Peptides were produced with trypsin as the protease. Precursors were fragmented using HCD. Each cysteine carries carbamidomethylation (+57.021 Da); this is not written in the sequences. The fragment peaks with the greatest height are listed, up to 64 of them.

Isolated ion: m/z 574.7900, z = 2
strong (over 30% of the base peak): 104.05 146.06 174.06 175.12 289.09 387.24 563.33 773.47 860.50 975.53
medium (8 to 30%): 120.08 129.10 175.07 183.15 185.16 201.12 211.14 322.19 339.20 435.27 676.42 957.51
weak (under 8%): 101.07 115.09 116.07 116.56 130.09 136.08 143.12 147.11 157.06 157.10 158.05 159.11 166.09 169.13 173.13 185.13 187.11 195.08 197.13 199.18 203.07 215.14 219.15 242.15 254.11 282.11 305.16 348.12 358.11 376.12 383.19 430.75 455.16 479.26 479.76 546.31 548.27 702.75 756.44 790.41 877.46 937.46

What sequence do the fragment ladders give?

Precursor m/z 574.7900 at 2+ works out to 1147.565 Da neutral mass.

The y ladder begins at 19.018 (water plus a proton) and is read from the C-terminus:
y1 175.12: +156.10 = R
y2 322.19: +147.07 = F
y3 435.27: +113.08 = L/I
y4 563.33: +128.06 = Q
y5 676.42: +113.09 = L/I
y6 773.47: +97.05 = P
y7 860.50: +87.03 = S
y8 975.53: +115.03 = D
From the last y ion to the whole peptide (MH+): 173.04 = M with the terminal +42.01

The b series goes from the N-terminus, and its starting value is a proton (1.007):
b1 174.06: +173.05 = M with the terminal +42.01
b2 289.09: +115.03 = D
b3 376.12: +87.03 = S

The matched peptide reads [Acetyl]-MDSPIQIFR and has a calculated mass of 1147.570 Da. These steps cannot tell L from I.

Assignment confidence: 99%
Fragment ions: 101.07 = imm(Q), 104.05 = imm(M), 120.08 = imm(F), 146.06 = a(1), 174.06 = b(1), 175.07 = internal DS-CO, 175.12 = y(1), 183.15 = internal PI-CO, 203.07 = internal DS, 211.14 = internal PI, 242.15 = internal IQ, 289.09 = b(2), 305.16 = y(2)-NH3, 322.19 = y(2), 339.20 = internal PIQ, 348.12 = a(3), 358.11 = b(3)-H2O, 376.12 = b(3), 387.24 = y(6)^2+, 430.75 = y(7)^2+, 435.27 = y(3), 455.16 = b(4)-H2O, 479.26 = y(8)-H2O^2+, 479.76 = y(8)-NH3^2+, 546.31 = y(4)-NH3, 563.33 = y(4), 676.42 = y(5), 756.44 = y(6)-NH3, 773.47 = y(6), 860.50 = y(7), 957.51 = y(8)-H2O, 975.53 = y(8)